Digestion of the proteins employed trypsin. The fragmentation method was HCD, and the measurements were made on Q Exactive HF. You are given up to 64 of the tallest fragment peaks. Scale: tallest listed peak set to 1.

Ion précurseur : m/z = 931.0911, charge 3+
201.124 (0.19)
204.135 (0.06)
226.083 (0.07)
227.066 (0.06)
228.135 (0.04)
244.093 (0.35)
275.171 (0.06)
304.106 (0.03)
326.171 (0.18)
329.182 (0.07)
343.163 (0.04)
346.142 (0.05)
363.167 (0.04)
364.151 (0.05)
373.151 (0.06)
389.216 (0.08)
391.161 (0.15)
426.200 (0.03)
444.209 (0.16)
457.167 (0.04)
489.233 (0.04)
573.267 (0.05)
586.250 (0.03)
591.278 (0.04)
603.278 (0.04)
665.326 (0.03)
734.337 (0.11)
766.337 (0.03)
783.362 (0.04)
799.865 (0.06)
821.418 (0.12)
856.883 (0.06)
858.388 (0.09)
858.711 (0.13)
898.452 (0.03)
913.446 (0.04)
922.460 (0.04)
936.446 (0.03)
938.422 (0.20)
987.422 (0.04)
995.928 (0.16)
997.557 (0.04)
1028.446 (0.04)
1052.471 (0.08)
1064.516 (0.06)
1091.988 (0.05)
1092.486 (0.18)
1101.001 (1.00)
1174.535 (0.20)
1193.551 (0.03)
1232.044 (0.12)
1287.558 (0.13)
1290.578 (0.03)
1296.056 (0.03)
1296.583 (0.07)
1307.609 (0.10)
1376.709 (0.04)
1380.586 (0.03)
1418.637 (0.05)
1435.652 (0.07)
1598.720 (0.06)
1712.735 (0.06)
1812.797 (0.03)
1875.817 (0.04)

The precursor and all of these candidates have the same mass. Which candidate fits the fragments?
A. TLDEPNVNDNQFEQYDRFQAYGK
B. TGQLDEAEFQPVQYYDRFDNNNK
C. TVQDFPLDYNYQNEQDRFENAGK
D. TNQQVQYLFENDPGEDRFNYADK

C, namely TVQDFPLDYNYQNEQDRFENAGK. The b and y ions that match come to 1 for A, 1 for B, 26 for C and 1 for D.

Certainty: near certain, 99%
Peak annotations:
  201.124 b2
  204.135 y2
  228.135 int. VQ
  244.093 int. QD
  275.171 y3
  326.171 int. PLD
  329.182 b3
  343.163 int. VQD
  389.216 y4
  391.161 int. QDF
  426.200 b4-H2O
  444.209 b4
  489.233 int. PLDY
  573.267 b5-H2O
  591.278 b5
  603.278 int. PLDYN
  665.326 y6
  766.337 int. PLDYNY
  799.865 y13++
  821.418 y7
  856.883 y14++
  936.446 y8
  938.422 y15++
  987.422 y16-NH3++
  995.928 y16++
  1052.471 y17++
  1064.516 y9
  1091.988 y18-H2O++
  1092.486 y18-NH3++
  1101.001 y18++
  1174.535 y19++
  1193.551 b10
  1232.044 y20++
  1287.558 y21-NH3++
  1290.578 y11-NH3
  1296.056 y21++
  1307.609 y11
  1418.637 y12-NH3
  1435.652 y12
  1598.720 b13
  1712.735 y14
  1875.817 y15